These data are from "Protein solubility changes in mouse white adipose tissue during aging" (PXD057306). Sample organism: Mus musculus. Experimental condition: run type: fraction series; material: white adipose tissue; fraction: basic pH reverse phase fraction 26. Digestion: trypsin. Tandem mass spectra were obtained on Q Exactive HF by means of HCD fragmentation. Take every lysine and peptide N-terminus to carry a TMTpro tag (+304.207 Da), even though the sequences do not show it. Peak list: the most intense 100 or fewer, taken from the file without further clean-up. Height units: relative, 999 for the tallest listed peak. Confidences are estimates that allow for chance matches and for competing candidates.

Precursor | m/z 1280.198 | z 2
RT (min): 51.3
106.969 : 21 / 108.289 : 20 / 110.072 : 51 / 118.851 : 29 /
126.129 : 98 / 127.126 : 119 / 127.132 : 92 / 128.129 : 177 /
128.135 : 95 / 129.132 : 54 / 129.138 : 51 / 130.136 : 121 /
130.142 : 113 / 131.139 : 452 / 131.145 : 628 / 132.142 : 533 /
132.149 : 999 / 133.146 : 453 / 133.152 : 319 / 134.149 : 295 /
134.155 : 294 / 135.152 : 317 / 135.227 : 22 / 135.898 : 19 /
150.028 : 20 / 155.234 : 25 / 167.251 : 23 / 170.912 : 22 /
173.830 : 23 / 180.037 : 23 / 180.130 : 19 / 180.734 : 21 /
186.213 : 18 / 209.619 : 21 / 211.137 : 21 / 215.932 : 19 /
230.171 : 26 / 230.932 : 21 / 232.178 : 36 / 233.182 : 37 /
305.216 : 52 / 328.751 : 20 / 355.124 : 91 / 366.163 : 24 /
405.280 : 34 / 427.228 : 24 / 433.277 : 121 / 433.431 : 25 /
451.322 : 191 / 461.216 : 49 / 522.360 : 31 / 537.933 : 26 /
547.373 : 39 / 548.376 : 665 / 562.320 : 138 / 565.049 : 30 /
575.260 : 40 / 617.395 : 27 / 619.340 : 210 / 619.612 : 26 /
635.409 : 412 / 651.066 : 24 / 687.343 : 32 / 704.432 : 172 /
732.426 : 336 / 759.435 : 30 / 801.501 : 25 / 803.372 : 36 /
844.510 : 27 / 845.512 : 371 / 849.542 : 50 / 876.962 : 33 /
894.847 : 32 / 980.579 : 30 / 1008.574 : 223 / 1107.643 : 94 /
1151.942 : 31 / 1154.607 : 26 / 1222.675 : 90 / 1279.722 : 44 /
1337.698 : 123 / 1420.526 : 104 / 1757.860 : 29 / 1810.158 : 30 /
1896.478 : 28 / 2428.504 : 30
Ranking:
- QEGILYVDDASSQTISPK (99%)
PTMs: only the fixed ones | Monoisotopic mass: 2558.3725 Da | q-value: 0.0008
Interpreted peaks: reporter (126.129), reporter (127.126), reporter (127.132), reporter (128.129), reporter (128.135), reporter (129.132), reporter (129.138), reporter (130.136), reporter (130.142), reporter (131.139), reporter (131.145), reporter (132.142), reporter (132.149), reporter (133.146), reporter (133.152), reporter (134.149), reporter (134.155), reporter (135.152), cleaved tag (305.216), a1+ (405.280), b1+ (433.277), y1+ (451.322), y2+ (548.376), b2+ (562.320), y3-H2O+ (617.395), b3+ (619.340), y3+ (635.409), a4+ (704.432), b4+ (732.426), b5+ (845.512), y5+ (849.542), a6+ (980.579), b6+ (1008.574), b7+ (1107.643), b8+ (1222.675), b9+ (1337.698)